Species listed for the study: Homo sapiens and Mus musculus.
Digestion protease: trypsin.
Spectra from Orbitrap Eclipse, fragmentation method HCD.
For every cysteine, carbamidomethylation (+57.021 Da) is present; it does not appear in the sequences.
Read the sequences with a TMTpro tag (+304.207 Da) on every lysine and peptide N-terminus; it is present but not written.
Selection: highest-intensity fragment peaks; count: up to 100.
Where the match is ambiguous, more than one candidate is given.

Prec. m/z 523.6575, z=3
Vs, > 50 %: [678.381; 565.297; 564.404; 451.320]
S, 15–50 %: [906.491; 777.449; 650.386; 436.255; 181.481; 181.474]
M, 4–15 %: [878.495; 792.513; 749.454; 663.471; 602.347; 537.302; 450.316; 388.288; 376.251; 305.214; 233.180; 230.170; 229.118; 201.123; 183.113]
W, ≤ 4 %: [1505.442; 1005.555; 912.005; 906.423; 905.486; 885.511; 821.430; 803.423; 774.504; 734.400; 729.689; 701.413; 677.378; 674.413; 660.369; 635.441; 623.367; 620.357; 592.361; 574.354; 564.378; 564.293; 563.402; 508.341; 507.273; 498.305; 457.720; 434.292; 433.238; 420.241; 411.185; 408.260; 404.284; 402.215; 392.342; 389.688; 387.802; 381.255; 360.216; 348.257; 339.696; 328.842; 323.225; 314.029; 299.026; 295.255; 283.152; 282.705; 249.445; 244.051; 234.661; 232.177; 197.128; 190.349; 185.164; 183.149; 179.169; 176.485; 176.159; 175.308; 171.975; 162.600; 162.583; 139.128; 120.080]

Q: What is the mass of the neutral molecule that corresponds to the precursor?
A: The m/z less the proton mass (1.00728), all multiplied by 3, is 1567.951 Da.

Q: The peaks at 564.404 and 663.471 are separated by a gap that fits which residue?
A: A difference of 99.067 is observed; it matches valine (V), residue mass 99.068.

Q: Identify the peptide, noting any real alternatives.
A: MELVEVLK [0.99]

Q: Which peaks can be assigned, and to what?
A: internal VE-CO = 201.123, internal VE = 229.118, y2²⁺ = 282.705, whole tag = 305.214, a1 = 408.260, y1-NH3 = 434.292, b1 = 436.255, y1 = 451.320, a2 = 537.302, y2 = 564.404, b2 = 565.297, a3 = 650.386, b3-H2O = 660.369, y3 = 663.471, b3 = 678.381, a4 = 749.454, y4-H2O = 774.504, b4 = 777.449, y4 = 792.513, a5 = 878.495, b5 = 906.491, b6 = 1005.555